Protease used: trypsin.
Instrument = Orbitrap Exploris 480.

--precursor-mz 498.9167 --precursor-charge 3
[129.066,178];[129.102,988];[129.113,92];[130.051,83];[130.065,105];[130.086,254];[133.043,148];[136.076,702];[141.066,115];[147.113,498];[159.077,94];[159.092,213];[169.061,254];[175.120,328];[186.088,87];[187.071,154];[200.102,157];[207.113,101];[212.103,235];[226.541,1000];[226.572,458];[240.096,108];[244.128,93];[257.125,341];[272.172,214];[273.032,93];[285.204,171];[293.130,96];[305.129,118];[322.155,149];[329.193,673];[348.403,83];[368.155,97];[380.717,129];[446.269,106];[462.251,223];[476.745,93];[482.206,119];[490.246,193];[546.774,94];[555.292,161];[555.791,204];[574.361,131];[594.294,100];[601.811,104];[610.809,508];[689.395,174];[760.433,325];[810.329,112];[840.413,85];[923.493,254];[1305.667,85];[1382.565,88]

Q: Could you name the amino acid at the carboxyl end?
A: K, that is, lysine.

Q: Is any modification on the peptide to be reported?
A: No, none to report.

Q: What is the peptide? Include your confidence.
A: EGAQWYADKNGKK - high

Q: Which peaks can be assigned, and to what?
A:
129.102,y1-H2O
136.076,imm. Y
610.809,y10-NH3²⁺
147.113,y1
257.125,int(GAQ)
760.433,y7
169.061,b2-H2O
923.493,y8
130.086,y1-NH3
462.251,y8²⁺
159.092,imm. W
555.791,y9²⁺+i
689.395,y6
555.292,y9²⁺
187.071,b2
574.361,y5
380.717,y7²⁺
240.096,b3-H2O
446.269,y4
368.155,b4-H2O
546.774,y9-NH3²⁺
159.077,a2

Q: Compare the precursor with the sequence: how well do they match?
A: The m/z calculates to 498.9160, so the error is +1.3 ppm.

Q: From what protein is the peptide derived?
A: Protein translocase subunit SecD (secD, H9UE72), residues 150 to 162.

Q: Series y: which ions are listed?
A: y1, y4, y5, y6, y7, y8 and y9.